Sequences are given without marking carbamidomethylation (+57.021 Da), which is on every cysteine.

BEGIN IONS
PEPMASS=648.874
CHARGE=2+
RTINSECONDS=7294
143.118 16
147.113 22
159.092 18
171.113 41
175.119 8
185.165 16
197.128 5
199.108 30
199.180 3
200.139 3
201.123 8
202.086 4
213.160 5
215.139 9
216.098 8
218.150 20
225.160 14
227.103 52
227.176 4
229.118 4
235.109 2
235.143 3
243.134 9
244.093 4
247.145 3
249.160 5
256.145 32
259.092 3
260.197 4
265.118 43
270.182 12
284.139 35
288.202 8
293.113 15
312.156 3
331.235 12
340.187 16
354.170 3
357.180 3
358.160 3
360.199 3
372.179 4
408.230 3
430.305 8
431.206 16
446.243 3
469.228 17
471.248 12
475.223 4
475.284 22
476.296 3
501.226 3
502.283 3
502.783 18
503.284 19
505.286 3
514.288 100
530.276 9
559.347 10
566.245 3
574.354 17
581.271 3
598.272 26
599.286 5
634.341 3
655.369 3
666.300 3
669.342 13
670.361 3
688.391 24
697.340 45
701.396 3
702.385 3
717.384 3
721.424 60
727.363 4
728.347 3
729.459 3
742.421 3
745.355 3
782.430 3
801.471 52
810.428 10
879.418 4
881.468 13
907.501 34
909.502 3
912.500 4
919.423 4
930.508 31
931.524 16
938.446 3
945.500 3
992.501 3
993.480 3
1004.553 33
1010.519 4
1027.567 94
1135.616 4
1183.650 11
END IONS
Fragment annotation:
| m/z | ion |
|---|---|
| 147.113 | y1 |
| 218.150 | y2 |
| 331.235 | y3 |
| 430.305 | y4 |
| 559.347 | y5 |
| 688.391 | y6 |
| 801.471 | y7 |
| 930.508 | y8 |
| 1027.567 | y9 |
| 514.288 | y9++ |
| 1183.650 | y11 |
| 171.113 | b2 |
| 270.182 | b3 |
| 200.139 | y2-H2O |
| 201.123 | y2-NH3 |
| 912.500 | y8-H2O |
| 505.286 | y9-H2O++ |
| 143.118 | a2 |
| 340.187 | PEI internal |
| 358.160 | EEV internal |
| 372.179 | EIE internal |
| 469.228 | PEIE internal |
| 471.248 | IEEV internal |
| 598.272 | PEIEE internal |
| 697.340 | PEIEEV internal |
First choice: IGVPEIEEVIAK (confidence 99%)
Modified residues: none; Molecular formula: C59H101N13O19; Explained intensity: 45%; Bond coverage: 11 of 11; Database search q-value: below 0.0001; Taxon: Bdellovibrio bacteriovorus
Likely also present: YEPWFVSQIK, charge 2, m/z 648.83; its peaks: y2 260.197, b2 293.113, y5 574.354, y6 721.424, y7 907.501, y8 1004.553

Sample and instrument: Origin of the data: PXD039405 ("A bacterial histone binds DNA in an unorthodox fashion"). The sample: organism: Bdellovibrio bacteriovorus; material: cells; extract: whole cell extract; method: Q Exactive, HCD, 120 min gradient. Protein cleavage by trypsin. Spectra were acquired by HCD fragmentation.